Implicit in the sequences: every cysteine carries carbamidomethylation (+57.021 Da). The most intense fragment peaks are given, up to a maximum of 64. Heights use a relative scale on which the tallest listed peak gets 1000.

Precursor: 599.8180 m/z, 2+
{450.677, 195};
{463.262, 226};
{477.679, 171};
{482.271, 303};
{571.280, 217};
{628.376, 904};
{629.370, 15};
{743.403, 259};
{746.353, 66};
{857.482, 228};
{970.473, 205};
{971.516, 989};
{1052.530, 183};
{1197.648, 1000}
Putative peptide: NIDLDIPRDK (highly likely, 90%)
Modified residues: none
Monoisotopic mass: 1197.6354 Da
Precursor mass error: -11.6 ppm
Share of listed intensity explained: 58%
Bond coverage: 4 of 9
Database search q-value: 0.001
Order not fixed by the main ion series: N1-I2, D3-L4, I6-D9
Ions assigned: 628.376 y_5, 743.403 y_6, 971.516 y_8, 571.280 b_5, 1052.530 b_9, 482.271 internal DIPR

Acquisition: Proteins were subjected to digestion with trypsin. Spectra were acquired on timsTOF Pro.